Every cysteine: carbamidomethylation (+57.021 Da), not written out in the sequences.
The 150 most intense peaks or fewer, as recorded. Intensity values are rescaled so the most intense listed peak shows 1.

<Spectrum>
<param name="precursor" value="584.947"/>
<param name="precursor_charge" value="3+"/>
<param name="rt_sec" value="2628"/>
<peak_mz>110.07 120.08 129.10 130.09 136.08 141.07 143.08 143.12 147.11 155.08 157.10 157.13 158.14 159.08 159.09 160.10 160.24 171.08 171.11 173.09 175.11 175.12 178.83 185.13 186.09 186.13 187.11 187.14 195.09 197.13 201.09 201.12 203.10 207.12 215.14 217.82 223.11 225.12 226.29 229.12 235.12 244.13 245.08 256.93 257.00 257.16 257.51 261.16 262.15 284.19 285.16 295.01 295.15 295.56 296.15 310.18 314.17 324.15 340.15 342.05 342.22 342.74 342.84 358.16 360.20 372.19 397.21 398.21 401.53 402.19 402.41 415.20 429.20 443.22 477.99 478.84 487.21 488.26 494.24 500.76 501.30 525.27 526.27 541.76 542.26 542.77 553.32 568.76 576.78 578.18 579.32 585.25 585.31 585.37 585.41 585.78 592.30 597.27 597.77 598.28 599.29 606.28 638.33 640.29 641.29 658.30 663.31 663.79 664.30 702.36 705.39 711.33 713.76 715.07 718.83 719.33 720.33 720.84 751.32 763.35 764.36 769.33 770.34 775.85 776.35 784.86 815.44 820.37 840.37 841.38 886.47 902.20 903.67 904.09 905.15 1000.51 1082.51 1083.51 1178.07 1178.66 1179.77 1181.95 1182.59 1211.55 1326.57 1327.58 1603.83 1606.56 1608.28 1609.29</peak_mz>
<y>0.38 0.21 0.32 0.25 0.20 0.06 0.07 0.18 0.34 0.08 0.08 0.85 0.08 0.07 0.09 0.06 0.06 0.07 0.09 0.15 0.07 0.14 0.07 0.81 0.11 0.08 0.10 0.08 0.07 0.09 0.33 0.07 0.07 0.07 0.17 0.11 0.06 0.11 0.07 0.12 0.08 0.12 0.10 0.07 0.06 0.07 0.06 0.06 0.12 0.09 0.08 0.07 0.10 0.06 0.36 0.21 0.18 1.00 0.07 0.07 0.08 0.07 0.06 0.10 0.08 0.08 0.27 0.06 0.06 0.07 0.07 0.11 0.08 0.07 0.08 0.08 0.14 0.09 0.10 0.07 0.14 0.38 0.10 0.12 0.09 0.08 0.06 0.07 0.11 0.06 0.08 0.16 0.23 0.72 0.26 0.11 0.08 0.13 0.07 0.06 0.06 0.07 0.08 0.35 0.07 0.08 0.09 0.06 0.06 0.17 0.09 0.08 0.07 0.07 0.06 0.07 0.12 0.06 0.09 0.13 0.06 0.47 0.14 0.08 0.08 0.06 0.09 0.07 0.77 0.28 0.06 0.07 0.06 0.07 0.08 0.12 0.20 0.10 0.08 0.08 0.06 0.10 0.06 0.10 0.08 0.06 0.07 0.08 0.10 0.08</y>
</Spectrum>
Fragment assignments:
147.11 → y1 +K
310.18 → y2 +Y
397.21 → y3 +S
525.27 → y5 +GA
640.29 → y6 +D
769.33 → y7 +E
840.37 → y8 +A
1082.51 → y9 +K[GG]
541.76 → y9 2+
1211.55 → y10 +E
606.28 → y10 2+
1326.57 → y11 +D
663.79 → y11 2+
720.33 → y12 2+ +L
784.86 → y13 2+ +E
820.37 → y14 2+ +A
185.13 → b2 +IA
314.17 → b3 +E
129.10 → y1-H2O
130.09 → y1-NH3
751.32 → y7-H2O
597.27 → y10-H2O 2+
711.33 → y12-H2O 2+
775.85 → y13-H2O 2+
157.13 → a2
141.07 → AS-H2O internal
159.08 → AS internal
173.09 → AE-CO internal
201.09 → AE internal
201.12 → LD-CO internal
229.12 → LD internal
245.08 → DE internal
340.15 → ELD-H2O internal
358.16 → ELD internal
372.19 → EK[GG] internal
429.20 → AELD internal
443.22 → EK[GG]A internal
487.21 → DEK[GG] internal
136.08 → imm(Y)
158.14 → a2 isotope
186.13 → b2 isotope
398.21 → y3 isotope
526.27 → y5 isotope
542.26 → y9 2+ isotope
597.77 → y10-H2O 2+ isotope
598.28 → y10-H2O 2+ 2nd isotope
641.29 → y6 isotope
664.30 → y11 2+ isotope
720.84 → y12 2+ isotope
770.34 → y7 isotope
776.35 → y13-H2O 2+ isotope
841.38 → y8 isotope
1083.51 → y9 isotope
Peptide call: IAELDEK[GG]AEDGASYK
Match probability: 0.99
Runners-up: none in contention
Chemical formula: C74H117N19O30 | Share of listed intensity explained: 47% | Backbone bonds with an ion: 13 of 14 | Protein: Predicted phosphoglycerate mutase (A0A0F7SMA4) | Neutral mass: 1751.819 Da | Residues the ladder does not order: G11-A12
Likely also present: AVNALFAHAEK/2 at m/z 585.82, with b2 171.11, b3 285.16, y6 702.36, y7 815.44, y8 886.47, y9 1000.51

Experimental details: Biological source: Phaffia rhodozyma. Sample details: strain: CBS 6938; genotype: wild type; material: cells; time: 12 h culture; extract: K-ε-GG ubiquitin remnant peptide enrichment. Digestion enzyme: trypsin. Fragmentation by HCD; spectra measured on Q Exactive HF-X.